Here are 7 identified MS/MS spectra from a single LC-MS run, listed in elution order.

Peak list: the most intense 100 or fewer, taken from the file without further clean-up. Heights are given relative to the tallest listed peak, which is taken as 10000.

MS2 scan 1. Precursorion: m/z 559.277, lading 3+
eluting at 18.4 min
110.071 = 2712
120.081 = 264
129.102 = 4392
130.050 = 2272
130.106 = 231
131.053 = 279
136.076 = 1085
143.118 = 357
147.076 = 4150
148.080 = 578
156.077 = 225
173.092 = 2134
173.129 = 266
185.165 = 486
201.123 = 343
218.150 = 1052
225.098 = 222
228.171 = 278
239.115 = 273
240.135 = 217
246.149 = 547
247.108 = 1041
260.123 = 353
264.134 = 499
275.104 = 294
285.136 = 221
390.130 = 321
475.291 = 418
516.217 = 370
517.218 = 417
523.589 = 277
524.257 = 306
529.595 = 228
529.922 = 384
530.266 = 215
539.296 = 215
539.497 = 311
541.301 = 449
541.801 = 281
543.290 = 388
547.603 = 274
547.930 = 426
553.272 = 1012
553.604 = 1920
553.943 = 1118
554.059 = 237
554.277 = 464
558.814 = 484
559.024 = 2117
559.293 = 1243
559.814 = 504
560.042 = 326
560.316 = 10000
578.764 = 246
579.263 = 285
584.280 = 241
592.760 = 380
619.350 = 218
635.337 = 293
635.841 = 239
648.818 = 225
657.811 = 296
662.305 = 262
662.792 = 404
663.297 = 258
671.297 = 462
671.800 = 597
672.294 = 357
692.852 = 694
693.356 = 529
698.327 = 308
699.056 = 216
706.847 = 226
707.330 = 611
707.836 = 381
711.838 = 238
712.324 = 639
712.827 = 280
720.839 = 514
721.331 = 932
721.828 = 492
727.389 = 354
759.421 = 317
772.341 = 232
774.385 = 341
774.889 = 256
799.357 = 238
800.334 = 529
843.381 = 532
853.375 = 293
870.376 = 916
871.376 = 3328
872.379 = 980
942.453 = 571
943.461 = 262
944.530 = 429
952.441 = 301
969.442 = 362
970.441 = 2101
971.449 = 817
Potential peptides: {"QYDSTHGKFHGTVKA": "confident, 99%"}
Matched intensity: 25%; Residues the ladder does not order: S4-T5, G7-K8, F9-H10, G11-V13, K14-A15
Annotated peaks:
* 218.15 = y2
* 475.29 = y5
* 759.42 = y7
* 944.53 = y9
* 541.30 = y10++
* 635.34 = y12++
* 692.85 = y13++
* 774.39 = y14++
* 201.12 = y2-NH3
* 275.10 = b2-NH3
* 390.13 = b3-NH3
* 592.76 = b10-NH3++
* 671.30 = b12-H2O++
* 671.80 = b12-NH3++
* 720.84 = b13-H2O++
* 721.33 = b13-NH3++
* 264.13 = a2
* 553.27 = prec-H2O+++
* 553.60 = prec-NH3+++
* 110.07 = Imm-H
* 120.08 = Imm-F
* 136.08 = Imm-Y
* 541.80 = y10++ isotope
* 553.94 = prec-NH3+++ isotope
* 554.28 = prec-NH3+++ 2nd isotope
* 635.84 = y12++ isotope
* 693.36 = y13++ isotope
* 721.83 = b13-NH3++ isotope
* 774.89 = y14++ isotope

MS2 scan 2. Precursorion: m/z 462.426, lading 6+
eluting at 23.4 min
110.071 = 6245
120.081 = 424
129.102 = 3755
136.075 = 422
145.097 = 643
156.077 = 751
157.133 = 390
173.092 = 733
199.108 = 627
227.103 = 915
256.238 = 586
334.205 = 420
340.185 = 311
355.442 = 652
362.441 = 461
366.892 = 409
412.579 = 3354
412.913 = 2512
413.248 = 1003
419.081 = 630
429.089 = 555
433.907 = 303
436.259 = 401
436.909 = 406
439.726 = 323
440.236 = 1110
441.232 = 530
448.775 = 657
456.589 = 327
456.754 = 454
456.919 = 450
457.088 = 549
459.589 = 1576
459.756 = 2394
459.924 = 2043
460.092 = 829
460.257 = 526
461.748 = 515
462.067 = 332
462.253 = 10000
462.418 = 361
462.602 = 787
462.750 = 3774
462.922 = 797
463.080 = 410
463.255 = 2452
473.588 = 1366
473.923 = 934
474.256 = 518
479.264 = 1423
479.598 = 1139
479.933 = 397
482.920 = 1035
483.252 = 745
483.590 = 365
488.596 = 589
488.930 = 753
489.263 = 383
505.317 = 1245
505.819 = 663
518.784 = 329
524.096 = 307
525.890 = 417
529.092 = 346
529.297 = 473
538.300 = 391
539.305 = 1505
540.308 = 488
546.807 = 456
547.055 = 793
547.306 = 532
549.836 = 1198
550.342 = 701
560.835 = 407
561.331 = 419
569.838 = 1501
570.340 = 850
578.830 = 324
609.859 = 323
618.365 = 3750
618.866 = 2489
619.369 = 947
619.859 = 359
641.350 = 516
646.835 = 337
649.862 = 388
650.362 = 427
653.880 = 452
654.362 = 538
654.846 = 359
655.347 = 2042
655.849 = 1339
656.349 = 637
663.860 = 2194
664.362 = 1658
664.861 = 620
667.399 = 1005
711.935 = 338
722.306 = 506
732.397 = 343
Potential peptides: {"KNSQKIDRLDGAHAPELTKKVQRH": "confident, 99%"}
Matched intensity: 50%; Residues the ladder does not order: K1-A12, T18-K19, Q22-R23
Annotated peaks:
* 156.08 = y1
* 440.24 = y3
* 539.31 = y4
* 667.40 = y5
* 334.21 = y5++
* 448.78 = y7++
* 505.32 = y8++
* 569.84 = y9++
* 618.37 = y10++
* 412.58 = y10+++
* 653.88 = y11++
* 436.26 = y11+++
* 663.86 = b12++
* 488.60 = b13+++
* 560.84 = y9-H2O++
* 655.35 = b12-NH3++
* 459.59 = prec-NH3^6
* 199.11 = internal PE-CO
* 227.10 = internal PE
* 340.19 = internal PEL
* 441.23 = internal PELT
* 110.07 = Imm-H
* 412.91 = y10+++ isotope
* 413.25 = y10+++ 2nd isotope
* 459.76 = prec-NH3^6 isotope
* 459.92 = prec-NH3^6 2nd isotope
* 460.09 = prec-NH3^6 3rd isotope
* 488.93 = b13+++ isotope
* 489.26 = b13+++ 2nd isotope
* 505.82 = y8++ isotope
* 540.31 = y4 isotope
* 561.33 = y9-H2O++ isotope
* 570.34 = y9++ isotope
* 618.87 = y10++ isotope
* 619.37 = y10++ 2nd isotope
* 655.85 = b12-NH3++ isotope
* 656.35 = b12-NH3++ 2nd isotope
* 664.36 = b12++ isotope
* 664.86 = b12++ 2nd isotope

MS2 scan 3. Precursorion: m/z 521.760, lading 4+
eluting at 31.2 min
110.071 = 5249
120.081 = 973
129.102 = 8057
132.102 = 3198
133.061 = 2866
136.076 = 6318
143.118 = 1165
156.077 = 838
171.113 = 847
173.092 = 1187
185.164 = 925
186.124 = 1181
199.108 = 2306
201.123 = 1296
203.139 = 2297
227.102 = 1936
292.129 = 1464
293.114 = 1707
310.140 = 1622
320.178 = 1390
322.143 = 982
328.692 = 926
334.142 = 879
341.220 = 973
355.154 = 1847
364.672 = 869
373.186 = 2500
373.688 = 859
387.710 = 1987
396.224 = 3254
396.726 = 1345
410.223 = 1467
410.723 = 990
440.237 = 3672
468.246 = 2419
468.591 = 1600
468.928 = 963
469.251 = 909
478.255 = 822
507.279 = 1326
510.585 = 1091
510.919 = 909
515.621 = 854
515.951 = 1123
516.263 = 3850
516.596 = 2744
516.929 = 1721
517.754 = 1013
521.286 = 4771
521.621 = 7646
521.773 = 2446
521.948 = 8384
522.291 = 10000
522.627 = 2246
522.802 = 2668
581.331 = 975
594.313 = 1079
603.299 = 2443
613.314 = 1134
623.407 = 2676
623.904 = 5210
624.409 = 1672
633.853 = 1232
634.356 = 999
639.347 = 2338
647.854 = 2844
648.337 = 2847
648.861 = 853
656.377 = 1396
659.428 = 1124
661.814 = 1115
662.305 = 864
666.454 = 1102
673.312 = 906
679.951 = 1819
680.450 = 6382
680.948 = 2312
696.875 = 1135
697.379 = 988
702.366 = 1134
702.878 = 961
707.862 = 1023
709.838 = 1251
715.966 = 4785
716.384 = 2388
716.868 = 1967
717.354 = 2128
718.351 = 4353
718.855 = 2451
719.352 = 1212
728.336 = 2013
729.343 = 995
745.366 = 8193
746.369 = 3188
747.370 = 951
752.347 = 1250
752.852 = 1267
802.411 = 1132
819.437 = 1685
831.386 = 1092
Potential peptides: {"PEQLITGKEDAANNYARGH": "confident, 99%"}
Matched intensity: 14%; Residues the ladder does not order: P1-E2, Q3-L4, T6-G7, K8-A12, A16-G18
Annotated peaks:
* 156.08 = y1
* 440.24 = y4
* 603.30 = y5
* 831.39 = y7
* 673.31 = y12++
* 752.35 = y14++
* 227.10 = b2
* 468.25 = b4
* 581.33 = b5
* 199.11 = a2
* 110.07 = Imm-H
* 136.08 = Imm-Y
* 469.25 = b4 isotope
* 752.85 = y14++ isotope

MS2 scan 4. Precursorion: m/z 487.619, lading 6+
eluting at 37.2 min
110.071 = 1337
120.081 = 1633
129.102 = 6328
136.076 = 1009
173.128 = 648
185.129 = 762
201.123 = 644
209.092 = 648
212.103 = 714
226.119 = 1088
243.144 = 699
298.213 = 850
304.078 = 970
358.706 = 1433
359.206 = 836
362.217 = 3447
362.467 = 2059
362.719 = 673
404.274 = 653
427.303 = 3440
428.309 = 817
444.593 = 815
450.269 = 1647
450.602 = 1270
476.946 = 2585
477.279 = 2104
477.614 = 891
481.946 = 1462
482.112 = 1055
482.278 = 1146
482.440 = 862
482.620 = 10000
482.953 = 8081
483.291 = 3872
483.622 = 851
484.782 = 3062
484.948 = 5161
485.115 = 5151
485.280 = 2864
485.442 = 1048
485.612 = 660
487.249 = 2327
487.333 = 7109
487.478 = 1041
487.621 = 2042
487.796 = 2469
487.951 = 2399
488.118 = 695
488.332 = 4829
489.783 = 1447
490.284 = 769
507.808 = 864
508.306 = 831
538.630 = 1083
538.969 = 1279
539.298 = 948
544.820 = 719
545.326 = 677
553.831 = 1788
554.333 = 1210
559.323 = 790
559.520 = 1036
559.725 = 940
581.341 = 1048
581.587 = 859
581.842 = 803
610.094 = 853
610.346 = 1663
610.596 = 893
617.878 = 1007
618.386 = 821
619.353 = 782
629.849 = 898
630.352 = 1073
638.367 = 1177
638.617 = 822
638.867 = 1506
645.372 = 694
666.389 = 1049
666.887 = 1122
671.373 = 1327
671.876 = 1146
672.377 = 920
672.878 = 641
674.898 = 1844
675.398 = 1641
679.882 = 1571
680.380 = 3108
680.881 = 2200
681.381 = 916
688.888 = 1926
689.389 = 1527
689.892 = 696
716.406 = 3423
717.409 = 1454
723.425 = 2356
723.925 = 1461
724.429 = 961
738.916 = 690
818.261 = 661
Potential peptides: {"KNKLDFLRPYTVPNKKGTRLGRYR": "fairly confident, 90%"}
Matched intensity: 49%; Residues the ladder does not order: K1-N2, K3-Y10, G17-R24
Annotated peaks:
* 489.78 = y8++
* 553.83 = y9++
* 617.88 = y10++
* 674.90 = y11++
* 450.27 = y11+++
* 723.43 = y12++
* 482.62 = y12+++
* 243.14 = b2
* 638.37 = b10++
* 688.89 = b11++
* 544.82 = y9-H2O++
* 666.39 = y11-NH3++
* 226.12 = b2-NH3
* 581.34 = b5-H2O
* 629.85 = b10-NH3++
* 679.88 = b11-H2O++
* 680.38 = b11-NH3++
* 484.78 = prec-NH3^6
* 487.62 = prec^6
* 120.08 = Imm-F
* 136.08 = Imm-Y
* 450.60 = y11+++ isotope
* 482.95 = y12+++ isotope
* 483.29 = y12+++ 2nd isotope
* 483.62 = y12+++ 3rd isotope
* 484.95 = prec-NH3^6 isotope
* 485.12 = prec-NH3^6 2nd isotope
* 485.28 = prec-NH3^6 3rd isotope
* 490.28 = y8++ isotope
* 545.33 = y9-H2O++ isotope
* 554.33 = y9++ isotope
* 630.35 = b10-NH3++ isotope
* 638.87 = b10++ isotope
* 666.89 = y11-NH3++ isotope
* 675.40 = y11++ isotope
* 680.88 = b11-NH3++ isotope
* 681.38 = b11-NH3++ 2nd isotope
* 689.39 = b11++ isotope
* 689.89 = b11++ 2nd isotope
* 723.93 = y12++ isotope
* 724.43 = y12++ 2nd isotope

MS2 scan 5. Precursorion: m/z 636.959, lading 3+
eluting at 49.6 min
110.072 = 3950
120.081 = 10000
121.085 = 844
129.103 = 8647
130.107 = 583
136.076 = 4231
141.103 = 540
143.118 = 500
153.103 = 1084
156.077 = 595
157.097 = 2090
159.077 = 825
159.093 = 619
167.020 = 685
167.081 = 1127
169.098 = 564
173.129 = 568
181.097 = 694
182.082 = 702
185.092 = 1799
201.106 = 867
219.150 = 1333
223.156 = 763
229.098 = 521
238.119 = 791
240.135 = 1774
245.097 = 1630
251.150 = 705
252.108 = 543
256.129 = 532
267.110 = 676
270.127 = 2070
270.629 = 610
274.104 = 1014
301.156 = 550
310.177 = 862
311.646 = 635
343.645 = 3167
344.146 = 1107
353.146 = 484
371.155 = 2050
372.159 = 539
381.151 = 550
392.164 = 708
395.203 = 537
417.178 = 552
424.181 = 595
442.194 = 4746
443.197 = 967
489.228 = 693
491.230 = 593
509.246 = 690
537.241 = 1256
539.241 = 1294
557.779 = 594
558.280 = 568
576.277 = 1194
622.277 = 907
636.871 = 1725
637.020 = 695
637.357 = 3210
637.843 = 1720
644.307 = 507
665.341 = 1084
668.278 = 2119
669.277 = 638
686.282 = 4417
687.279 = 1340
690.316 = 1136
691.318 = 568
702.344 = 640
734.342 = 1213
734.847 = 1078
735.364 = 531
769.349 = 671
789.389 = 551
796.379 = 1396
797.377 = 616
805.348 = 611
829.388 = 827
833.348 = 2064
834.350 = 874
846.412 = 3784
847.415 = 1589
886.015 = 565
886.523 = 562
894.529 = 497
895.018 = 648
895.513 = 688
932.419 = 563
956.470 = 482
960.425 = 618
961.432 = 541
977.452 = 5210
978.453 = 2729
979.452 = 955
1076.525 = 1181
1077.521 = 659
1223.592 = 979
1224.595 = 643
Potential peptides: {"PSADAPM(+15.99)FVMGVNHEKY": "confident, 99%"}
Matched intensity: 65%; Residues the ladder does not order: P1-S2, H14-E15
Annotated peaks:
* 182.08 = y1
* 310.18 = y2
* 576.28 = y4
* 690.32 = y5
* 789.39 = y6
* 395.20 = y6++
* 846.41 = y7
* 977.45 = y8
* 489.23 = y8++
* 1076.53 = y9
* 1223.59 = y10
* 734.34 = y12++
* 185.09 = b2
* 256.13 = b3
* 371.16 = b4
* 442.19 = b5
* 539.24 = b6
* 686.28 = b7
* 833.35 = b8
* 932.42 = b9
* 829.39 = y7-NH3
* 960.43 = y8-NH3
* 702.34 = y12-CH4SO++
* 167.08 = b2-H2O
* 238.12 = b3-H2O
* 353.15 = b4-H2O
* 424.18 = b5-H2O
* 668.28 = b7-H2O
* 769.35 = b8-CH4SO
* 157.10 = a2
* 141.10 = internal AP-CO
* 159.08 = internal SA
* 169.10 = internal AP
* 245.10 = internal PM(+15.99)
* 252.11 = internal NH
* 267.11 = internal HE
* 274.10 = internal SAD
* 381.15 = internal NHE
* 392.16 = internal PM(+15.99)F
* 491.23 = internal PM(+15.99)FV
* 509.25 = internal NHEK
* 622.28 = internal PM(+15.99)FVM
* 110.07 = Imm-H
* 120.08 = Imm-F
* 136.08 = Imm-Y
* 121.09 = Imm-F isotope
* 372.16 = b4 isotope
* 443.20 = b5 isotope
* 669.28 = b7-H2O isotope
* 687.28 = b7 isotope
* 691.32 = y5 isotope
* 734.85 = y12++ isotope
* 834.35 = b8 isotope
* 847.42 = y7 isotope
* 961.43 = y8-NH3 isotope
* 978.45 = y8 isotope
* 979.45 = y8 2nd isotope
* 1077.52 = y9 isotope
* 1224.60 = y10 isotope

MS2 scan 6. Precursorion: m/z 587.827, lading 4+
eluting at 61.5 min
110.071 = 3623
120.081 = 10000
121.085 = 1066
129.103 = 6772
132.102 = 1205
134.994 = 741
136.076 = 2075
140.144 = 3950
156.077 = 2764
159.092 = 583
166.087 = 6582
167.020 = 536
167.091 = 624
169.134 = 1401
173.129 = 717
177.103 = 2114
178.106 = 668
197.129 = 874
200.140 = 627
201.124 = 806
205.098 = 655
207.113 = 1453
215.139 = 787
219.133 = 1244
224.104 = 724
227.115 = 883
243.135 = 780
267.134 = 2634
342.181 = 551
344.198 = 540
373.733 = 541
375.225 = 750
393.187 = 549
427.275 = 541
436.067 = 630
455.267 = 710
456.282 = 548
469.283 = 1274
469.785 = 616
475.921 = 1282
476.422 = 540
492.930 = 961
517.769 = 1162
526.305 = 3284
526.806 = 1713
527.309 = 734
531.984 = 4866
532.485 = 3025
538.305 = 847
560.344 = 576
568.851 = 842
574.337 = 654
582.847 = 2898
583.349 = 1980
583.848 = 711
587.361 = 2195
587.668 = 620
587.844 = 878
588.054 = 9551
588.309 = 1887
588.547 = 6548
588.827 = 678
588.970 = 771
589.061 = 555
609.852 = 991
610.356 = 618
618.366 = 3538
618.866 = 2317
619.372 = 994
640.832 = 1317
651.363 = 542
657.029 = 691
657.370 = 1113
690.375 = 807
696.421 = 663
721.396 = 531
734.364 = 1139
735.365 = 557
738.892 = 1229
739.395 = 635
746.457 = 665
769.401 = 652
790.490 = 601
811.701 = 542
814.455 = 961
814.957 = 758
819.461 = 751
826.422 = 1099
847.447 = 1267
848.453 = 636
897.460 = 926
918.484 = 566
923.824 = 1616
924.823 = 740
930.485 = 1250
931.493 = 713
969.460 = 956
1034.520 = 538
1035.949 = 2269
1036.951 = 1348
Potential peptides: {"KRKPADLQNLAPGTHPPFITF": "confident, 99%"}
Matched intensity: 35%; Residues the ladder does not order: K1-D6, L7-Q8, P12-H15, P16-F18
Annotated peaks:
* 166.09 = y1
* 267.13 = y2
* 721.40 = y6
* 696.42 = b6
* 469.28 = b8++
* 526.31 = b9++
* 582.85 = b10++
* 618.37 = b11++
* 814.46 = b15++
* 657.03 = b18+++
* 574.34 = b10-NH3++
* 609.85 = b11-NH3++
* 342.18 = internal PPF
* 393.19 = internal PGTH
* 455.27 = internal PPFI
* 110.07 = Imm-H
* 120.08 = Imm-F
* 121.09 = Imm-F isotope
* 167.09 = y1 isotope
* 469.79 = b8++ isotope
* 526.81 = b9++ isotope
* 527.31 = b9++ 2nd isotope
* 583.35 = b10++ isotope
* 583.85 = b10++ 2nd isotope
* 610.36 = b11-NH3++ isotope
* 618.87 = b11++ isotope
* 619.37 = b11++ 2nd isotope
* 657.37 = b18+++ isotope
* 814.96 = b15++ isotope
Likely co-fragmented peptide: EGTPVFVHAGPFANIAH, charge 3, m/z 588.63; its peaks: y1 156.08, y2 227.12, y7 769.40, y8 826.42, y9 897.46, y10 1034.52

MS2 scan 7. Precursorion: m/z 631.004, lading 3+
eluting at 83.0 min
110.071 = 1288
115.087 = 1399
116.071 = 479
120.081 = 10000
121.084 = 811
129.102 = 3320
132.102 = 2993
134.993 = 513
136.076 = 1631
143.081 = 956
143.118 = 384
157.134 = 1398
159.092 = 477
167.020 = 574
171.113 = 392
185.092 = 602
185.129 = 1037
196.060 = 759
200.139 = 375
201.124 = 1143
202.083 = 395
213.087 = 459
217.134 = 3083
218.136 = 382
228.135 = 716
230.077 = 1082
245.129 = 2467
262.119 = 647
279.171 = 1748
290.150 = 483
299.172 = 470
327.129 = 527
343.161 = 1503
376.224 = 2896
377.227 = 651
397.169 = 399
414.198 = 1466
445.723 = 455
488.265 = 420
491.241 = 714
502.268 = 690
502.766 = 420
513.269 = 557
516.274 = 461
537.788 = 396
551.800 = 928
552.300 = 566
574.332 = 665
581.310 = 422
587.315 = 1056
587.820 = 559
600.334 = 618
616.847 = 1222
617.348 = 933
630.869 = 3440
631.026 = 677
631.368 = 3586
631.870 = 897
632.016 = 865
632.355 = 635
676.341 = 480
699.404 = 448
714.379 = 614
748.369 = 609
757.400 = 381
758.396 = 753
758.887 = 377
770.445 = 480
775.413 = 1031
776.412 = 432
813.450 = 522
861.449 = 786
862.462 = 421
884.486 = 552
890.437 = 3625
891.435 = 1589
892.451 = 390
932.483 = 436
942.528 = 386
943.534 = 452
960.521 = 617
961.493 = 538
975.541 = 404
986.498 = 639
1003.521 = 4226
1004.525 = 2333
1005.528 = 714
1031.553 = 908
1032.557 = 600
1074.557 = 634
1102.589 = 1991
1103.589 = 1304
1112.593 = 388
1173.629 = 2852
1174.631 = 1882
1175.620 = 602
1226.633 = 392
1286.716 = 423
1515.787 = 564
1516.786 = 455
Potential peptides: {"AAFNSGKVDIVAINDPFI": "confident, 99%"}
Matched intensity: 64%; Residues the ladder does not order: N4-K7, N14-D15
Annotated peaks:
* 132.10 = y1
* 279.17 = y2
* 376.22 = y3
* 143.08 = b2
* 290.15 = b3
* 676.34 = b7
* 775.41 = b8
* 890.44 = b9
* 445.72 = b9++
* 1003.52 = b10
* 502.27 = b10++
* 1102.59 = b11
* 551.80 = b11++
* 1173.63 = b12
* 587.32 = b12++
* 1286.72 = b13
* 1515.79 = b15
* 758.40 = b15++
* 757.40 = b8-H2O
* 986.50 = b10-NH3
* 115.09 = a2
* 143.12 = internal VA-CO
* 157.13 = internal AI-CO
* 171.11 = internal VA
* 185.09 = internal DP-CO
* 185.13 = internal AI
* 200.14 = internal IN-CO
* 202.08 = internal NS
* 213.09 = internal DP
* 217.13 = internal PF-CO
* 228.14 = internal IN
* 230.08 = internal ND
* 245.13 = internal PF
* 262.12 = internal FN
* 299.17 = internal AIN
* 327.13 = internal NDP
* 343.16 = internal IND
* 414.20 = internal AIND
* 120.08 = Imm-F
* 121.08 = Imm-F isotope
* 218.14 = internal PF-CO isotope
* 377.23 = y3 isotope
* 502.77 = b10++ isotope
* 552.30 = b11++ isotope
* 587.82 = b12++ isotope
* 776.41 = b8 isotope
* 891.44 = b9 isotope
* 1004.53 = b10 isotope
* 1005.53 = b10 2nd isotope
* 1103.59 = b11 isotope
* 1174.63 = b12 isotope
* 1516.79 = b15 isotope

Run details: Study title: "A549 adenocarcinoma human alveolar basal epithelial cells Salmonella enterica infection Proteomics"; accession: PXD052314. Species listed for the study: Escherichia coli and Homo sapiens. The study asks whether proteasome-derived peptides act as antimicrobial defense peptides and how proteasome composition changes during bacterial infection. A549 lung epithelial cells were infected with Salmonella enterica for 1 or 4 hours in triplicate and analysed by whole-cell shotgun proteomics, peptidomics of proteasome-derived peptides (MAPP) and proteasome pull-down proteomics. Data were acquired on peptides that had not been treated with a protease. The mass spectrometer used was Orbitrap Exploris 480, with HCD as the fragmentation method.